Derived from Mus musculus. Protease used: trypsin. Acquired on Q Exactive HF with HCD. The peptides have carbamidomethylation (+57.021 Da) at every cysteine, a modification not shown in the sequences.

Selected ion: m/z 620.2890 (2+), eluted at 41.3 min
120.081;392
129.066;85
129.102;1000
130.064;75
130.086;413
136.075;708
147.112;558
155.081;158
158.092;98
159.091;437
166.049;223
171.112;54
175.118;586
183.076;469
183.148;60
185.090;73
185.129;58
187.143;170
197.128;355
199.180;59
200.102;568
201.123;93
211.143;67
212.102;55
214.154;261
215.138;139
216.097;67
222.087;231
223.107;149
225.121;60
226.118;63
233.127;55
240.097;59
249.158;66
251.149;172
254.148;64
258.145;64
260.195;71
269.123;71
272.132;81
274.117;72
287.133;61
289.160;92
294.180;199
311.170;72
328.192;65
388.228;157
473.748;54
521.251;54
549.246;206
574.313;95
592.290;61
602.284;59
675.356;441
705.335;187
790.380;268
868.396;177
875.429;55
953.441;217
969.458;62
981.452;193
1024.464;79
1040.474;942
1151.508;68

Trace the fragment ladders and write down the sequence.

From precursor m/z 620.2890 and charge 2+, the neutral mass comes to 1238.563 Da.

Series: y; read from: C-terminus; start: water plus a proton (19.018):
y1 175.118: +156.100 = R
y2 289.160: +114.042 = N
y3 388.228: +99.068 = V
y4 574.313: +186.085 = W
y5 675.356: +101.043 = T
y6 790.380: +115.024 = D
y7 953.441: +163.061 = Y
y8 1040.474: +87.033 = S
Gap from the last y ion to MH+: 199.10 = a gap, perhaps A + Q

b ladder (N-terminus first), start = proton (1.007):
b2 200.102: +199.095 = a gap, perhaps A + Q
b3 287.133: +87.031 = S

From these steps alone: [199.095 Da]SYDTWVNR.

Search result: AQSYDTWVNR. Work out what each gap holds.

- AQ: calculated 199.096, observed 199.095
Whole peptide: calculated 1238.568 Da, measured 1238.563.

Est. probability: 99%
Identified fragments:
1040.474 → y_8
136.075 → Imm-Y
175.118 → y_1
200.102 → b_2
183.076 → b_2-NH3
675.356 → y_5
159.091 → Imm-W
790.380 → y_6
953.441 → y_7
388.228 → y_3
158.092 → y_1-NH3
574.313 → y_4
289.160 → y_2
272.132 → y_2-NH3
269.123 → b_3-H2O
1151.508 → y_9-NH3
216.097 → internal QS
287.133 → b_3